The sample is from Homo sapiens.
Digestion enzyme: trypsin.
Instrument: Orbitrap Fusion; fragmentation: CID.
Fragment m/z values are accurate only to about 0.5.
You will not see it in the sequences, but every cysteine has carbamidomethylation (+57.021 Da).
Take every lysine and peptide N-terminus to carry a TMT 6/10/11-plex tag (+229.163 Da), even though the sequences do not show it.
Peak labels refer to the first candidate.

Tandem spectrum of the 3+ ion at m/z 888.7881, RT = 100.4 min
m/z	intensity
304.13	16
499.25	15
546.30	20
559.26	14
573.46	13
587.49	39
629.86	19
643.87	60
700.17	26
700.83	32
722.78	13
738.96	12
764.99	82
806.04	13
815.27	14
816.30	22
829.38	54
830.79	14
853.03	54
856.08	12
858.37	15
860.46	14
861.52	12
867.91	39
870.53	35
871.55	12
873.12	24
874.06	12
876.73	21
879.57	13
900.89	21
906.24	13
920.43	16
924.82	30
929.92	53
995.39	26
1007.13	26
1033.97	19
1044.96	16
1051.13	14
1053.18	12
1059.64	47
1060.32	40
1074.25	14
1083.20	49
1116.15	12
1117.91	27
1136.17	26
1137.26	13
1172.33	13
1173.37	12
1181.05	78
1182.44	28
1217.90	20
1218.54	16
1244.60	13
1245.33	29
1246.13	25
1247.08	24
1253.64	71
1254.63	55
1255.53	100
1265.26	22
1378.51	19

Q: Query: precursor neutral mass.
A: Result 2663.342 Da; calc: (m/z − 1.00728) × 3.

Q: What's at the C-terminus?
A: R, arginine.

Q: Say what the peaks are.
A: y2 +ER 304.13; y4 +LE 546.30; y7 +NME 920.43; y11 1378.51; y13^2 +KL 924.82; y16^2 +EQE 1117.91; y17^2 +E 1182.44; b3 +AEE 559.26; b5 +QE 816.30; b6^2 +K 587.49; b7^2 +L 643.87; b8^2 +L 700.83; b9^2 +E 764.99; b10^2 +E 829.38; b11^2 +S 873.12; b12^2 +N 929.92; b13^2 +M 995.39; b14^2 +E 1060.32; b16^2 +LE 1181.05; b14-H2O^2 1051.13; b16-H2O^2 1172.33

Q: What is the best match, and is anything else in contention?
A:
1. AEEQEKLLEESNMELEER (99%)

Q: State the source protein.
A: Kinesin-like protein KIF3A (KIF3A, Q9Y496), residues 490 to 507.